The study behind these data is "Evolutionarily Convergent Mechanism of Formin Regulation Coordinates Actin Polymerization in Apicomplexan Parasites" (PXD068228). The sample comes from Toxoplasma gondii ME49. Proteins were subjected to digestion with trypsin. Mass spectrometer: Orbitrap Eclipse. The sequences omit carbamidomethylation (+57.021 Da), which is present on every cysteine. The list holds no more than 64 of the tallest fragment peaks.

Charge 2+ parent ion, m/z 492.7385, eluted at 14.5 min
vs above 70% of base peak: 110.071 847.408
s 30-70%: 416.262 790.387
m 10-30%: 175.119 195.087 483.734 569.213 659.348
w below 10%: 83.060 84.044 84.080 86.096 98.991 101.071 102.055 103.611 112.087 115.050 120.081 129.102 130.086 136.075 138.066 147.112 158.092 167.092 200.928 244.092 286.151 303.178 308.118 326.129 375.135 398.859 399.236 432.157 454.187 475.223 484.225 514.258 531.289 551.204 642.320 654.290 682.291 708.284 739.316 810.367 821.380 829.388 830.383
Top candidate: HGMQDIGAR
P(correct): 0.99
Molecular formula: C39H65N15O13S
Monoisotopic mass: 983.4607 Da
Matched intensity: 89%
Source protein: Inosine-5'-monophosphate dehydrogenase (Q4VRV8)
Location: 502-510
Order taken from the database: none
Assignments:
Q-NH3 immonium 84.044
L/I immonium 86.096
Q immonium 101.071
H immonium 110.071
R-NH3 immonium 112.087
y1-NH3 158.092
a2 167.092
y1 175.119
b2 195.087
internal QD 244.092
y3-NH3 286.151
y3 303.178
b3-H2O 308.118
b3 326.129
internal MQD 375.135
y4-NH3 399.236
y4 416.262
internal GMQD 432.157
b4 454.187
precursor-H2O²⁺ 483.734
precursor-NH3²⁺ 484.225
y5-NH3 514.258
y5 531.289
b5-H2O 551.204
b5 569.213
y6-NH3 642.320
y6 659.348
b7 739.316
y7 790.387
y8-NH3 830.383
y8 847.408